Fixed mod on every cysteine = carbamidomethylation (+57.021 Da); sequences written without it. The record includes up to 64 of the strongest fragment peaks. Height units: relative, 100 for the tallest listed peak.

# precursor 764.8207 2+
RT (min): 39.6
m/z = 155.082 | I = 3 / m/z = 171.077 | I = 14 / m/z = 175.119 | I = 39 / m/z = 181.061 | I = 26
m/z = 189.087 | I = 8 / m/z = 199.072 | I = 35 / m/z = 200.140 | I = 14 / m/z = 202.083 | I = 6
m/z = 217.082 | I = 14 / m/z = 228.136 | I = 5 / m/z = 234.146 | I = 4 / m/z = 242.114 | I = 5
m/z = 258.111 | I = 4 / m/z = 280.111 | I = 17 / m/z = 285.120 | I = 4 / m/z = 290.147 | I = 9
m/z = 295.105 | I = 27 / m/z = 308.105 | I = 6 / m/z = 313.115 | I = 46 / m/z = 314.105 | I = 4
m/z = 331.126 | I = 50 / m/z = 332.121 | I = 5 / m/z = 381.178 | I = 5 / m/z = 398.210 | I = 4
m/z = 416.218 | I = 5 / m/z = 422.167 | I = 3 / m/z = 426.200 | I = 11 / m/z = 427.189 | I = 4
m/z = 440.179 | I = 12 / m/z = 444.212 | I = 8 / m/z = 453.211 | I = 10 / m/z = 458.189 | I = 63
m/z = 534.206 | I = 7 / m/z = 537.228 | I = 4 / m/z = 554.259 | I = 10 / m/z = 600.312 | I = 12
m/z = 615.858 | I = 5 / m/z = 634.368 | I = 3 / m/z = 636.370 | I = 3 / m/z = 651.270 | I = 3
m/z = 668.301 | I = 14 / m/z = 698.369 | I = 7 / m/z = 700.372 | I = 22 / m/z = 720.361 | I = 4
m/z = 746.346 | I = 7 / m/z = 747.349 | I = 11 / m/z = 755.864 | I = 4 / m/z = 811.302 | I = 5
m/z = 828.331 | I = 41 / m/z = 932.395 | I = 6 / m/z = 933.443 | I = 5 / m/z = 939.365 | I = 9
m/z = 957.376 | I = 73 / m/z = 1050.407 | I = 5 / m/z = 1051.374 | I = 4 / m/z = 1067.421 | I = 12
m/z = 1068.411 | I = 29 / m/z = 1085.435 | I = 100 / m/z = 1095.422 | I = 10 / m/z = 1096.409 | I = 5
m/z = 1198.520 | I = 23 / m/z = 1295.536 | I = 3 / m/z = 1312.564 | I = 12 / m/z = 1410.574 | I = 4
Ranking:
1. [+42.0106]-SSNIQECNTYDR [likely]
Neutral mass: 1527.627 Da
Fragment matches: y8 = 1085.435 | y7 = 957.376 | b3 = 331.126 | b3-18 = 313.115 | y6 = 828.331 | y1 = 175.119 | b2-18 = 199.072 | y8-17 = 1068.411 | y9 = 1198.520 | y5 = 668.301 | int NI-28 = 200.140 | b2 = 217.082 | y10 = 1312.564 | y8-18 = 1067.421 | b4-18 = 426.200 | y3 = 453.211 | y4 = 554.259 | y7-18 = 939.365 | y2 = 290.147 | a2 = 189.087 | b4 = 444.212 | int SN = 202.083 | a4 = 416.218 | int NI = 228.136 | y6-17 = 811.302 | int QE = 258.111 | y4-17 = 537.228 | y10-17 = 1295.536 | y5-17 = 651.270

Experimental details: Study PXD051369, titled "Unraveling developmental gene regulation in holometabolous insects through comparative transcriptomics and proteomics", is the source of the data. Species: Bombyx mori. Recorded for this sample: material: whole animal; time: pupa, day 3 post-pupation; stage: pupa. The digestion used trypsin. Instrument: Orbitrap Exploris 480; fragmentation: HCD.